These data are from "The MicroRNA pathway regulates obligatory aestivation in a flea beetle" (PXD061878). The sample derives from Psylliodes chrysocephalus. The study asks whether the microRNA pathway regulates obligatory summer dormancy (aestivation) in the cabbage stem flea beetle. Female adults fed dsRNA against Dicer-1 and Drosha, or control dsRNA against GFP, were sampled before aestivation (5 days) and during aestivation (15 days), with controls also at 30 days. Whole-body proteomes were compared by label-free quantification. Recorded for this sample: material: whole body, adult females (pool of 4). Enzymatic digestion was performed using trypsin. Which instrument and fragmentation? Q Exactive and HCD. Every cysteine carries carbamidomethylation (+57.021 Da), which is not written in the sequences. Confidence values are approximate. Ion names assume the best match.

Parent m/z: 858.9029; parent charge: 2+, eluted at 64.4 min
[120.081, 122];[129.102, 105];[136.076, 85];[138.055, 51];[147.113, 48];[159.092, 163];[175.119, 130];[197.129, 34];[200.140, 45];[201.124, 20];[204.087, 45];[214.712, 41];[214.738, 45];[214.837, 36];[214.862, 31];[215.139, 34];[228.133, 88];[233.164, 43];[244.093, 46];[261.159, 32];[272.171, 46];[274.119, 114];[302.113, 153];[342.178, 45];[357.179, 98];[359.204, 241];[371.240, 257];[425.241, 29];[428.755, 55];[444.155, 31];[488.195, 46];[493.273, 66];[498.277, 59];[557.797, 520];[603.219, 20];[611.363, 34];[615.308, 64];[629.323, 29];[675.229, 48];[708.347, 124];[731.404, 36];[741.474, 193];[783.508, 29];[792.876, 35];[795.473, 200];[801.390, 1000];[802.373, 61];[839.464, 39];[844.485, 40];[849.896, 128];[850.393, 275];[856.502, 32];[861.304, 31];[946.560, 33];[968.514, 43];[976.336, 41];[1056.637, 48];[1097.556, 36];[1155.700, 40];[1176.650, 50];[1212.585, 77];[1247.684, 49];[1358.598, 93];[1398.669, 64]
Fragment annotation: 175.119 y1 +R | 359.204 y3 +PS | 741.474 y6 +LLR | 371.240 y6++ | 856.502 y7 +D | 428.755 y7++ | 493.273 y8++ +E | 557.797 y9++ +E | 615.308 y10++ +D | 708.347 y11++ +W | 801.390 y12++ +W | 302.113 b2 +DW | 488.195 b3 +W | 603.219 b4 +D | 861.304 b6 +EE | 976.336 b7 +D | 1358.598 b10 +LLR | 342.178 y3-NH3 | 498.277 y4-NH3 | 611.363 y5-NH3 | 968.514 y8-NH3 | 1097.556 y9-NH3 | 1212.585 y10-NH3 | 1398.669 y11-NH3 | 792.876 y12-NH3++ | 274.119 a2 | 849.896 p-H2O++ | 850.393 p-NH3++ | 159.092 imm. W
Candidate sequences: {"DWWDEEDLLRPSR": "99%"}
Elemental formula: C76H109N21O25 | Calculated monoisotopic mass: 1715.7903 Da | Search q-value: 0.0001 | Source protein: SHSP domain-containing protein (PSYICH_LOCUS8704, A0A9P0GCU5) | Residues: 10-22 | Order not shown by the fragments: L8-R10, P11-S12